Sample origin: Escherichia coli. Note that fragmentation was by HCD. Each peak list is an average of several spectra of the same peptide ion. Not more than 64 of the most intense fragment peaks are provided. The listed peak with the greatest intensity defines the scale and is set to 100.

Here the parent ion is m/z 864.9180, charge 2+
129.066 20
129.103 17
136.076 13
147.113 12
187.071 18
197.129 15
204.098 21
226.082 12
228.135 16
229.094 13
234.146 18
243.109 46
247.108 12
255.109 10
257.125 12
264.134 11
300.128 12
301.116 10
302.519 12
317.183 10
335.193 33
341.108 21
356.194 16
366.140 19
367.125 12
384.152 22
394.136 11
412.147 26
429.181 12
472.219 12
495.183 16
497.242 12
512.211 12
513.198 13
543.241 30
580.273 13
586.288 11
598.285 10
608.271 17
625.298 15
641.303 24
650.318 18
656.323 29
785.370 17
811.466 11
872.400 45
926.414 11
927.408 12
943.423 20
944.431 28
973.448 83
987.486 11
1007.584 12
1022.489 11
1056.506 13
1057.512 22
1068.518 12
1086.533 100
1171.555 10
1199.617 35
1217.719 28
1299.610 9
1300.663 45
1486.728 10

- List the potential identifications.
  1) AGNGETILTSELY[+44.9851]TSK [almost certain, 99%]

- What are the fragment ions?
  147.113 = y1; 234.146 = y2; 335.193 = y3; 543.241 = y4; 656.323 = y5; 785.370 = y6; 872.400 = y7; 973.448 = y8; 1086.533 = y9; 1199.617 = y10; 1300.663 = y11; 1486.728 = y13; 129.066 = b2; 243.109 = b3; 300.128 = b4; 129.103 = y1-H2O; 317.183 = y3-H2O; 1068.518 = y9-H2O; 226.082 = b3-NH3; 412.147 = b5-NH3; 512.211 = b6-H2O; 513.198 = b6-NH3; 625.298 = b7-H2O; 187.071 = int(GE); 229.094 = int(GNG); 301.116 = int(NGE); 136.076 = immonium Y